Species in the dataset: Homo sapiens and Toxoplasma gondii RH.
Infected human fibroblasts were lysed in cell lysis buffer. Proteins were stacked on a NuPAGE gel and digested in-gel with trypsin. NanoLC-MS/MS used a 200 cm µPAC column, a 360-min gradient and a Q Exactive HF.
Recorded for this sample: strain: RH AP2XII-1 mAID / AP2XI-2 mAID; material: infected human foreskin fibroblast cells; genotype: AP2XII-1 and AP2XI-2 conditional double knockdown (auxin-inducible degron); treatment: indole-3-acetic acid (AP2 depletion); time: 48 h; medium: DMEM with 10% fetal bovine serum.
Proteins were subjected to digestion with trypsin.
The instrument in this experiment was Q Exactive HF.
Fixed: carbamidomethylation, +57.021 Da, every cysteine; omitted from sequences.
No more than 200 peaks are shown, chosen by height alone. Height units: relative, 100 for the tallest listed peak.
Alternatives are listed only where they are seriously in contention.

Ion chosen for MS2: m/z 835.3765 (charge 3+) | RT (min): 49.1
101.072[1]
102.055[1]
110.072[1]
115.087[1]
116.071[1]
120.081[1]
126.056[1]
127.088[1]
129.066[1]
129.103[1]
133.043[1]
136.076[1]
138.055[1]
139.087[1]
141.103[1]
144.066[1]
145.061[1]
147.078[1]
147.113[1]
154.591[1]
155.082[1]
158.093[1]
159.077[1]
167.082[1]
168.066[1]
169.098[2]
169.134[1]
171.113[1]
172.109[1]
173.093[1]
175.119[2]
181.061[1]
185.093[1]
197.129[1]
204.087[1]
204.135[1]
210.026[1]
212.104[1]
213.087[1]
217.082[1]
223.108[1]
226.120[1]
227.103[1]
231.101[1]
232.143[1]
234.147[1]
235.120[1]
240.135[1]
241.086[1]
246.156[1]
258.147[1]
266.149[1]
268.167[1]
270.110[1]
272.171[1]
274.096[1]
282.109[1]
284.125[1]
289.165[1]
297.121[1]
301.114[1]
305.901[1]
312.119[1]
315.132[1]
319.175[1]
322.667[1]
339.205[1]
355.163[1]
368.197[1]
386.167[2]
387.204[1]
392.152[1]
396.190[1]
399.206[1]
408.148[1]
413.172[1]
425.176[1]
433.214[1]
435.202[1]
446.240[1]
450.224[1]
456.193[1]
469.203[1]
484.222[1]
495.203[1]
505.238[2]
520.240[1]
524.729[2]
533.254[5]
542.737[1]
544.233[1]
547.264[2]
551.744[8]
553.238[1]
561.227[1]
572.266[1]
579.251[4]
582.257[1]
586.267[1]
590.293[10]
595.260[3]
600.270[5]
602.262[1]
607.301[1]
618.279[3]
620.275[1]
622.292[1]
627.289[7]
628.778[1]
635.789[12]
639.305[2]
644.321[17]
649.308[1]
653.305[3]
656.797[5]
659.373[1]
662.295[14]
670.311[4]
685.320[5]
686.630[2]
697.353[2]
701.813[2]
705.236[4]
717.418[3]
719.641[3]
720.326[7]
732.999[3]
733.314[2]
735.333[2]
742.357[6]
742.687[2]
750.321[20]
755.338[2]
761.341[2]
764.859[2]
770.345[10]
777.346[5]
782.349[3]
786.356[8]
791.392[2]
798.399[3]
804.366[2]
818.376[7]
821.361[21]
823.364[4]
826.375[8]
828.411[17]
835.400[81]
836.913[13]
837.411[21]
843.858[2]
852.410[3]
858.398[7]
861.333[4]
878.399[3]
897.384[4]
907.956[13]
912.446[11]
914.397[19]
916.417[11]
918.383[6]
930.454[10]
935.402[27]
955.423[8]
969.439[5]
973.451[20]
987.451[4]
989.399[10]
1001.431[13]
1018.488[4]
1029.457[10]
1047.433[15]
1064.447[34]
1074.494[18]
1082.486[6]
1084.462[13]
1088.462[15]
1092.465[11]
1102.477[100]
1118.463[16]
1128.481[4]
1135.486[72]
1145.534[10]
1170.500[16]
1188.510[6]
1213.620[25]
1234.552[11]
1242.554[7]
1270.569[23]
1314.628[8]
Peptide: LGAGGRDDGSTDPAVAENACGSAEAR, probability 99%
Calculated mass: 2503.0994 Da; Precursor mass error: +3.3 ppm; Matched intensity: 40%; Bonds covered: 15 of 25; From protein: Putative Myb-like DNA-binding domain protein (BN1205_059725, A0A125YGJ1); Observed mass: 2503.108 Da; Order taken from the database: L1-G2, A3-D8, G9-T11, G21-S22, A23-E24
Peak identities: b12 = 1102.477; y11 = 1135.486; y10 = 1064.447; y9 = 935.402; b14 = 1270.569; y8 = 821.361; y7 = 750.321; y11-17 = 1118.463; b12-18 = 1084.462; b14^2 = 635.789; y12 = 1234.552; y6 = 590.293; b12^2 = 551.744; y9-17 = 918.383; b8 = 742.357; b11-18 = 969.439; b13^2 = 600.270; b15^2 = 685.320; b11 = 987.451; y13^2 = 653.305; b9-17 = 782.349; PA internal = 169.098; y1 = 175.119; AENA internal = 386.167; y2 = 246.156; DPA internal = 284.125; AEN internal = 315.132; y4 = 446.240; b12-18^2 = 542.737; PAV internal = 268.167; b2 = 171.113; DP internal = 213.087; PA-28 internal = 141.103; TD internal = 217.082; DP-28 internal = 185.093; PAVA internal = 339.205; y1-17 = 158.093; AEN-18 internal = 297.121; SA internal = 159.077; GA internal = 129.066; immonium C(cam) = 133.043; GA-28 internal = 101.072; GS internal = 145.061; immonium E = 102.055